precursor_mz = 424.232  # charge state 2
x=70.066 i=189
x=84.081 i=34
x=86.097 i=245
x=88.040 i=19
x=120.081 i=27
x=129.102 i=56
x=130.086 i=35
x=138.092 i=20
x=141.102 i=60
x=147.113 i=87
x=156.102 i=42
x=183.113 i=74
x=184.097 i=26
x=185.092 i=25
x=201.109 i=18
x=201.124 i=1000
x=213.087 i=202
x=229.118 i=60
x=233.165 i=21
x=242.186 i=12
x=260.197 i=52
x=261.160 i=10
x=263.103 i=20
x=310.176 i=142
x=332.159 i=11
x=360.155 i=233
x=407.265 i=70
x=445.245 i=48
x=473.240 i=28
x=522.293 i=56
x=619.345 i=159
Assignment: DLPDFLK (confidence 0.99)
Chemical formula: C40H62N8O12
Calculated monoisotopic mass: 846.4487 Da
Bond coverage: 5 of 6
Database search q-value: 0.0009
Precursor neutral mass: 846.449 Da
Annotated peaks: immonium P (70.066); immonium K-NH3 (84.081); immonium L/I (86.097); a1 (88.040); immonium F (120.081); y1-H2O (129.102); y1-NH3 (130.086); y1 (147.113); internal PD-CO (185.092); a2 (201.124); internal PD (213.087); b2 (229.118); internal FL-CO (233.165); y2-H2O (242.186); y2 (260.197); internal FL (261.160); internal DF (263.103); y5²⁺ (310.176); internal PDF (360.155); y3 (407.265); internal LPDF (473.240); y4 (522.293); y5 (619.345)

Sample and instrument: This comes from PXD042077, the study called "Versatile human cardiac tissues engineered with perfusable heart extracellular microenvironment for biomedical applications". Organism(s): Sus scrofa domesticus. Sample conditions: material: decellularized heart extracellular matrix hydrogel. Proteins were subjected to digestion with trypsin. Instrument: Q Exactive HF, HCD.